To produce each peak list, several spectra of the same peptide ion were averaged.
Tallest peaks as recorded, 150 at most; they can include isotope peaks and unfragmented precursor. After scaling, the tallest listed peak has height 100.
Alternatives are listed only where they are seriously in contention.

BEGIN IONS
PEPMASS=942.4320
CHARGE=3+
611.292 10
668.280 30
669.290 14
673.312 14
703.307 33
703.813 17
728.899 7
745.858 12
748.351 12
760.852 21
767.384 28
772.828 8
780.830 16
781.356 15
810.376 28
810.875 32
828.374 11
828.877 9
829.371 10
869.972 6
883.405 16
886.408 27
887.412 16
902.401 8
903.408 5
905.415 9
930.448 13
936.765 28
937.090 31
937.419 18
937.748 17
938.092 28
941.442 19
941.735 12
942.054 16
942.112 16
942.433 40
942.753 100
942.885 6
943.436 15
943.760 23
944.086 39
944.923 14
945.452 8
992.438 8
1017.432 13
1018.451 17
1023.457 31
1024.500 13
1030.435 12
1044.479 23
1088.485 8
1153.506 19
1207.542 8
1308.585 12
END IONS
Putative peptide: LATENEEVMADQQTLENQLSDMTSK [90%]
Mods: none
Monoisotopic mass: 2824.2743 Da
Cleavages seen: 6 of 24
Order not shown by the fragments: L1-V8, D11-E16, N17-Q18, S20-K25
Assigned peaks:
668.280 y6
669.290 y6 M+1
781.356 y7
886.408 b8
887.412 b8 M+1
936.765 prec-NH3+++
937.090 prec-NH3+++ M+1
937.419 prec-NH3+++ M+2
937.748 prec-NH3+++ M+3
1017.432 b9
1018.451 b9 M+1
1023.457 y9
1088.485 b10

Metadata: Species sampled: Zea mays. The data were collected using CID fragmentation.